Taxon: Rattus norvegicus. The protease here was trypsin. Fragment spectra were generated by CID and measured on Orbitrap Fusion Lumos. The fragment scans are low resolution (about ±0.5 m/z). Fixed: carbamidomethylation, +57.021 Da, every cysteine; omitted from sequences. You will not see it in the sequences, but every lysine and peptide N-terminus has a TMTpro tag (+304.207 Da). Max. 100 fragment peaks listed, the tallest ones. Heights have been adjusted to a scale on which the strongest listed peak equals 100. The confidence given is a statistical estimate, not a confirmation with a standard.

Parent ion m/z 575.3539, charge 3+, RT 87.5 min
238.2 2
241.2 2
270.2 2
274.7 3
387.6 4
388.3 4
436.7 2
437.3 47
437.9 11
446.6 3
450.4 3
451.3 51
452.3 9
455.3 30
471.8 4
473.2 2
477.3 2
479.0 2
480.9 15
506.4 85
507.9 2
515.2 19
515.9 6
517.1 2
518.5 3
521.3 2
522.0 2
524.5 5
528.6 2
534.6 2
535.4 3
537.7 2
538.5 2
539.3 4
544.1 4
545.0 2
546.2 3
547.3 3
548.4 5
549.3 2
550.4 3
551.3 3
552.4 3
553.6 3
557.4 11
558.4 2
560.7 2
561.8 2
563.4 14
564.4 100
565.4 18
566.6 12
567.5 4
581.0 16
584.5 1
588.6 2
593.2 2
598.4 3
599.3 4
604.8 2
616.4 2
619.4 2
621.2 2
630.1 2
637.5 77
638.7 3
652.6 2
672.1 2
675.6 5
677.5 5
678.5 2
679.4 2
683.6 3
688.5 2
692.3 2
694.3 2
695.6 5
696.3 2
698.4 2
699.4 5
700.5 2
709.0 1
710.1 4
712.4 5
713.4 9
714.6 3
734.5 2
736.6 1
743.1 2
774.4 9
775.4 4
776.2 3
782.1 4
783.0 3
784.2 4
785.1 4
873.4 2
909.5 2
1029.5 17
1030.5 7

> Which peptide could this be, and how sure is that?
TAPAEVSSIIK
Est. probability: 98%

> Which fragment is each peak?
ion	m/z
y2+	564.4
b10++	637.5
y1+	451.3
b6++	437.3
b8-H2O++	515.2
y2+ isotope	565.4
b8-H2O+	1029.5
b9++	581.0
b7++	480.9
b3-NH3+	557.4
b5+	774.4
y1+ isotope	452.3
b8-H2O+ isotope	1030.5
y3+	677.5
b5+ isotope	775.4
b6+	873.4
b2+	477.3
b3-NH3+ isotope	558.4
y3+ isotope	678.5

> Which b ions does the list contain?
b2, b5, b6, b7, b9 and b10.

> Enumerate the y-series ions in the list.
y1, y2 and y3.

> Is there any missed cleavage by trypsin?
It has none.